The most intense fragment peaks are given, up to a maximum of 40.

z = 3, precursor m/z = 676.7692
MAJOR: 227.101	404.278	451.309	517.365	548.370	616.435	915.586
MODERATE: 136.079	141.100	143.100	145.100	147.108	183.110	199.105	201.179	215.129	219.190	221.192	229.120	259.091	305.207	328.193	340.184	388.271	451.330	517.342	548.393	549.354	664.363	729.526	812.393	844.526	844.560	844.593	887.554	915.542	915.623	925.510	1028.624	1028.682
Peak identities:
int LD: 229.120
b1: 404.278
y1: 451.309
b2: 517.365
y2: 548.370
b3: 616.435
b4: 729.526
b5: 844.560
y5: 887.554
b6: 915.586
b7: 1028.682
Possible peptides:
1. [+304.2054]-VIVLDALLPEIPK[+304.2054] 99%
Modified residues: an iTRAQ 8-plex tag on the N-terminus and an iTRAQ 8-plex tag on K13
Elemental formula: C82[13C]14H166N20[15N]2O24
Error: +0.1 ppm
Backbone bonds with an ion: 10 of 12
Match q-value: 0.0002
Observed mass: 2027.286 Da

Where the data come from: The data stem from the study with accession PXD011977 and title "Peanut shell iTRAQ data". Sample species: Arachis hypogaea. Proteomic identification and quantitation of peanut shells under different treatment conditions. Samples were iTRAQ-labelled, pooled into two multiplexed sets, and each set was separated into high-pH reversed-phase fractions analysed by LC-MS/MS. Recorded for this sample: run type: fraction series; material: shell; extract: high-pH reversed-phase peptide fraction; itraq channels: mixed treatment conditions. The digest was prepared with trypsin. Run on TripleTOF 5600.